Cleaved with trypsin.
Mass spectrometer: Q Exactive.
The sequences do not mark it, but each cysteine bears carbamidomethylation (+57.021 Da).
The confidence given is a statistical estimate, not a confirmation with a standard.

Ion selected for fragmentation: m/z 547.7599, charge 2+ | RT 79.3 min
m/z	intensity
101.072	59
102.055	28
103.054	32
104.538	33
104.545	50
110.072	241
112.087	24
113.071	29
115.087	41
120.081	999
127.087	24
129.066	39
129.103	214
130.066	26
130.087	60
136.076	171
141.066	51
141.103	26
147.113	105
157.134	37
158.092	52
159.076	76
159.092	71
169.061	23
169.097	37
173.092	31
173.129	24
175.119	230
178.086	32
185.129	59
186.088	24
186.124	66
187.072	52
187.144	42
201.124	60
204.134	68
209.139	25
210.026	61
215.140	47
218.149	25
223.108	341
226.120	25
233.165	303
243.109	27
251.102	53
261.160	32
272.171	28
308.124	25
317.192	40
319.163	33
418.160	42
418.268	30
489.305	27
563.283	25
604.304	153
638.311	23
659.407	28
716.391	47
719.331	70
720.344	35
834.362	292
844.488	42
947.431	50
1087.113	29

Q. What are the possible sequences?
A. FLDDGTEAAR 99%

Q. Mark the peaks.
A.
immonium E 102.055
immonium R-NH3 112.087
immonium F 120.081
int(GT-H2O) 141.066
y1-NH3 158.092
int(GT) 159.076
y1 175.119
a2 233.165
b2 261.160
y3 317.192
y6 604.304
y7 719.331
y8 834.362
y9 947.431

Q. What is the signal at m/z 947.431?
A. For m/z 947.431, the assignment is y9: the last 9 residues (LDDGTEAAR), charge 1+.

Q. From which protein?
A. FCD domain protein (L490_4474, A0ABR4RLU5), residues 132 to 141.